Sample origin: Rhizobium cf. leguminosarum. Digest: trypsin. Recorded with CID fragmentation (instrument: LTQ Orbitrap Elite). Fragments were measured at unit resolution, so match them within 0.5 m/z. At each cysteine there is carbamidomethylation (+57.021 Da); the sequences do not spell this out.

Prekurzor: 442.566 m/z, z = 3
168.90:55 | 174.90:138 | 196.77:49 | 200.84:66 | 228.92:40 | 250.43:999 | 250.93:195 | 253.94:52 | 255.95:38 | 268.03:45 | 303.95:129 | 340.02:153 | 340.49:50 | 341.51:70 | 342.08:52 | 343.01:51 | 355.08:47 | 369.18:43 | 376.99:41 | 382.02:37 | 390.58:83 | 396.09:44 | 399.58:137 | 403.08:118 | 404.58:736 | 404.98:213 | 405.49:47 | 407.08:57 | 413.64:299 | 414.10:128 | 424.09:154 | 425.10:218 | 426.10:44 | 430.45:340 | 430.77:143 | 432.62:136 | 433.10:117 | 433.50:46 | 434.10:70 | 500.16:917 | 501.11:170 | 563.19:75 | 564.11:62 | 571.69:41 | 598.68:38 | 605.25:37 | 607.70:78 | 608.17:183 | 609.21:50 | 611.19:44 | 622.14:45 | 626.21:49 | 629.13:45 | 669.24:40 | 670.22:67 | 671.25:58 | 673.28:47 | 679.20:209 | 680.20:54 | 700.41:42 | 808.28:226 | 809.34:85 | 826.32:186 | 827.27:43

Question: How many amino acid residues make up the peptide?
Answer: 11 residues in total.

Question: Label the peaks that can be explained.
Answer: 250.43 is y4²⁺ | 500.16 is y4 | 404.58 is b7-H2O²⁺ | 413.64 is b7²⁺ | 808.28 is b7-H2O | 679.20 is b6-H2O | 826.32 is b7 | 608.17 is b5-H2O | 501.11 is y4 M+1 | 340.02 is b6-H2O²⁺ | 174.90 is y1 | 303.95 is y2 | 414.10 is b3 | 403.08 is y3 | 809.34 is b7-H2O M+1 | 680.20 is b6-H2O M+1 | 609.21 is b5-H2O M+1 | 626.21 is b5 | 629.13 is y5 | 396.09 is b3-H2O | 827.27 is b7 M+1 | 598.68 is y10²⁺

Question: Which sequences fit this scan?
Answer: EFHLVAEPVER
Probability correct: 0.99

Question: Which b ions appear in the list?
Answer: b3, b5 and b7.